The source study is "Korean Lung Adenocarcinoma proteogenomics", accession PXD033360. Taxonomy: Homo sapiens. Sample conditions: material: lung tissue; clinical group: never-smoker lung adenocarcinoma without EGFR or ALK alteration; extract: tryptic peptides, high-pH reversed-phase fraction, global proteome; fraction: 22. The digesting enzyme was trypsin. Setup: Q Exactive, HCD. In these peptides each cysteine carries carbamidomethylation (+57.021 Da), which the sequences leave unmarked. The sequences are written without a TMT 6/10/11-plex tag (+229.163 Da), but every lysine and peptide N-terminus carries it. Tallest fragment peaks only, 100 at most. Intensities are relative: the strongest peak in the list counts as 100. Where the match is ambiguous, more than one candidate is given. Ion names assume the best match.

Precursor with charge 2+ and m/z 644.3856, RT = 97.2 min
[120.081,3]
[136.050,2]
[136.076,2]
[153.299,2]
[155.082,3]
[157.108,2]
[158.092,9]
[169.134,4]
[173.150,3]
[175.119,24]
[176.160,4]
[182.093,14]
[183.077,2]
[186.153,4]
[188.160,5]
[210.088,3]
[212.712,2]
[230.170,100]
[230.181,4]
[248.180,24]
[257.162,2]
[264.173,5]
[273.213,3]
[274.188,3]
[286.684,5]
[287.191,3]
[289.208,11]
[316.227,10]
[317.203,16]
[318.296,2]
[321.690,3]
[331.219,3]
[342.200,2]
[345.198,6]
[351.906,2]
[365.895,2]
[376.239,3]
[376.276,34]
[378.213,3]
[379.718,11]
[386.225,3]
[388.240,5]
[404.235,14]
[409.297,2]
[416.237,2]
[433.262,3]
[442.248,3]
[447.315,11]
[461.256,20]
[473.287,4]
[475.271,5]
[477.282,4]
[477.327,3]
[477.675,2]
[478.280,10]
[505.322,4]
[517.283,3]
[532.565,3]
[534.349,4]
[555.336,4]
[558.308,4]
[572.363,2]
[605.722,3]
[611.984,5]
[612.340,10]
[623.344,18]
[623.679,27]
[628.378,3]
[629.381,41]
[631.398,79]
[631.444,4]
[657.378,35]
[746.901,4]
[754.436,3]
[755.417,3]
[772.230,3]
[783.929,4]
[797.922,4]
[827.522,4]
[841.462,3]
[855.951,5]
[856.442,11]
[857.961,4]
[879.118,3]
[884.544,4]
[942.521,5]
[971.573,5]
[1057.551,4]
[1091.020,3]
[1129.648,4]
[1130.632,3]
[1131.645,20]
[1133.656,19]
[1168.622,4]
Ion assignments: [(376.276, "y1 +K"), (447.315, "y2 +A"), (534.349, "y3 +S"), (631.398, "y4 +P"), (827.522, "y6 +PV"), (884.544, "y7 +G"), (971.573, "y8 +S"), (317.203, "b1 +S"), (404.235, "b2 +S"), (461.256, "b3 +G"), (558.308, "b4 +P"), (657.378, "b5 +V"), (754.436, "b6 +P"), (841.462, "b7 +S"), (477.282, "y8-H2O(2+)"), (386.225, "b2-H2O"), (289.208, "a1"), (376.239, "a2"), (433.262, "a3"), (629.381, "a5"), (230.170, "tag ion")]
Call: SSGPVPSAK (0.99)
Modifications: only the fixed ones
Formula: C51[13C]8H100N12[15N]2O17
Monoisotopic mass: 1286.7600 Da
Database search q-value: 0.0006
Taxon: Homo sapiens